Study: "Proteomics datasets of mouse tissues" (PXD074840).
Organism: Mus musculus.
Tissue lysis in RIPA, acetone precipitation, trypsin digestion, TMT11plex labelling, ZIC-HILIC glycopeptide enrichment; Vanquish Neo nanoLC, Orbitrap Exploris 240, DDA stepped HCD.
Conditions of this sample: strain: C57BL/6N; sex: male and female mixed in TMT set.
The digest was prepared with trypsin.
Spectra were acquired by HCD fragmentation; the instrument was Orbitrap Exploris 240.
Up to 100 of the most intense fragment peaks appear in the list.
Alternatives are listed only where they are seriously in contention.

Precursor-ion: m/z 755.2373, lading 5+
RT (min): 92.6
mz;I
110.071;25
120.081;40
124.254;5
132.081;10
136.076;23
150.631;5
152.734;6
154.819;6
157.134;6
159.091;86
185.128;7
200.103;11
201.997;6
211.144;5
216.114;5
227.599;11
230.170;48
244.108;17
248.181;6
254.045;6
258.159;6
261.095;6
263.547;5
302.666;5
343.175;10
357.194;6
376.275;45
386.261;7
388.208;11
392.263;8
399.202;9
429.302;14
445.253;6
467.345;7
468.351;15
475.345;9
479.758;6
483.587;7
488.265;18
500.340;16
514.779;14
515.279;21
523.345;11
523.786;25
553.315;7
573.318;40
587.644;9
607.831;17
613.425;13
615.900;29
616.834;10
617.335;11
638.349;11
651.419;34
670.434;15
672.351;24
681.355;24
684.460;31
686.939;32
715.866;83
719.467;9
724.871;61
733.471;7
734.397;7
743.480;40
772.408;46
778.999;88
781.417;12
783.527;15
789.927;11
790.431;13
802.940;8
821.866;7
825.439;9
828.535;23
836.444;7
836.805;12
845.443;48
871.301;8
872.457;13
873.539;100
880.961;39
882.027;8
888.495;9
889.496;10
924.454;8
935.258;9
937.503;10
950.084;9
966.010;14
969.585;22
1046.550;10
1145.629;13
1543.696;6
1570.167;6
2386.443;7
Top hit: [TMT6plex]-FFNHLSAVSESIQALGWVALAAK[TMT6plex]PGPFVK[TMT6plex] (confident)
Mods: a TMT 6/10/11-plex tag on the N-terminus, a TMT 6/10/11-plex tag on K23 and a TMT 6/10/11-plex tag on K29
Molecular formula: C171[13C]12H282N39[15N]3O43
Precursor mass error: +0.4 ppm
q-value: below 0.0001
Measured neutral mass: 3771.150 Da
Order not fixed by the main ion series: F1-N3, P24-G25, P26-F27
Peaks accounted for: 110.071 = Imm-H | 120.081 = Imm-F | 157.134 = internal AL-CO | 159.091 = Imm-W | 185.128 = internal AL | 200.103 = internal QA | 216.114 = internal GW-CO | 230.170 = whole tag | 244.108 = internal GW | 343.175 = internal GWV | 357.194 = internal LGW | 376.275 = y1 | 388.208 = b4 2+ | 399.202 = internal PGPF | 429.302 = internal AK[TMT6plex] | 475.345 = y2 | 488.265 = b6 2+ | 500.340 = internal AAK[TMT6plex] | 514.779 = b7-H2O 2+ | 523.786 = b7 2+ | 573.318 = b8 2+ | 607.831 = b9-H2O 2+ | 613.425 = internal LAAK[TMT6plex] | 615.900 = y7 2+ | 616.834 = b9 2+ | 617.335 = b9 2+ isotope | 638.349 = b3 | 651.419 = y8 2+ | 672.351 = b10-H2O 2+ | 681.355 = b10 2+ | 686.939 = y9 2+ | 715.866 = b11-H2O 2+ | 719.467 = y4 | 724.871 = b11 2+ | 743.480 = y10 2+ | 772.408 = b12-H2O 2+ | 778.999 = y11 2+ | 781.417 = b12 2+ | 828.535 = y12 2+ | 836.444 = b13-H2O 2+ | 845.443 = b13 2+ | 873.539 = y6 | 880.961 = b14 2+ | 888.495 = b5 | 937.503 = b15 2+ | 950.084 = y14 2+ | 966.010 = b16 2+ | 1145.629 = b8